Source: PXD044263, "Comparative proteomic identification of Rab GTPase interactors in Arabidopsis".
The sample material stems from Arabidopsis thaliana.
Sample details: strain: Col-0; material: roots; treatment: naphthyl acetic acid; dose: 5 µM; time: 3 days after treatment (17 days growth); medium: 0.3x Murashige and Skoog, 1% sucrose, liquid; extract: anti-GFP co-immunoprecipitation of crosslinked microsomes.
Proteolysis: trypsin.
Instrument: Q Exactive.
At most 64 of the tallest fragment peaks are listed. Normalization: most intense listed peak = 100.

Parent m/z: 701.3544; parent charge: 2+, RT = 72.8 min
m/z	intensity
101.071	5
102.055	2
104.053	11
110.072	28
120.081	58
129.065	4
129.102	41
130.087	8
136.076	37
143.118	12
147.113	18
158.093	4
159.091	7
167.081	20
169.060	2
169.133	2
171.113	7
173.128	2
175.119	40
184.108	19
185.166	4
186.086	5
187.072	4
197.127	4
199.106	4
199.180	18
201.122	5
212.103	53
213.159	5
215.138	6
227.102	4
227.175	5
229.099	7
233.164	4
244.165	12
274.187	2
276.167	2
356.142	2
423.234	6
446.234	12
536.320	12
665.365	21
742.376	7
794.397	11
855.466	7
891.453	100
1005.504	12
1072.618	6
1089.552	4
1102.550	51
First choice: ADIPNPEELFTR (very high, 99%)
Mods: none
Calculated mass: 1400.6936 Da
Precursor mass error: +0.5 ppm
Matched intensity: 58%
Observed mass: 1400.694 Da
Residues whose order the peaks leave open: A1-D2
Assignments: 102.055 = Imm-E; 120.081 = Imm-F; 158.093 = y1-NH3; 169.060 = b2-H2O; 175.119 = y1; 184.108 = internal-PN-CO; 187.072 = b2; 199.106 = internal-PE-CO; 212.103 = internal-PN; 227.102 = internal-PE; 276.167 = y2; 423.234 = y3; 446.234 = y7++; 536.320 = y4; 665.365 = y5; 794.397 = y6; 891.453 = y7; 1005.504 = y8; 1102.550 = y9